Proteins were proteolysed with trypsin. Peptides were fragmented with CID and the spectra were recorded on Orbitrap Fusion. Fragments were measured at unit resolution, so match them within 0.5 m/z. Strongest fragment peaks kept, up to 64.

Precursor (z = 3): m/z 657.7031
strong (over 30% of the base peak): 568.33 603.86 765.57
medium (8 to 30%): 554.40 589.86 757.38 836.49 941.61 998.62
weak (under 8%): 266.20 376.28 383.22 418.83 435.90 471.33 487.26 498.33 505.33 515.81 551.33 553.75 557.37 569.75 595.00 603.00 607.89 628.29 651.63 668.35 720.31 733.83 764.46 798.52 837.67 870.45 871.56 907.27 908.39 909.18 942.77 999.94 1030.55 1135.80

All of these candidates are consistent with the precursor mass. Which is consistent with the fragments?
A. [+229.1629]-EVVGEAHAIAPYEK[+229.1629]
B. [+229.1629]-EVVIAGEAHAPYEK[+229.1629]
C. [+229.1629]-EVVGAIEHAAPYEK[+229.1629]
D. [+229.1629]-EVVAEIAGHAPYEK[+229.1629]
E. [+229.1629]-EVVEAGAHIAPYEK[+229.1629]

Pick D, [+229.1629]-EVVAEIAGHAPYEK[+229.1629]. Count of matched b and y ions: 14 for A, 17 for B, 15 for C, 23 for D and 15 for E.

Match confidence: very high, 99%
Marked peaks: 765.57 is y4, 603.86 is b10²⁺, 568.33 is b9²⁺, 998.62 is b8, 836.49 is y5, 757.38 is b5 or y12²⁺, 941.61 is b7, 595.00 is b10-H2O²⁺, 870.45 is b6, 607.89 is y9²⁺, 376.28 is y1, 668.35 is y3, 505.33 is y2, 515.81 is y7²⁺, 837.67 is y5 iso1, 871.56 is b6 iso1, 557.37 is b3, 1030.55 is y7, 942.77 is b7 iso1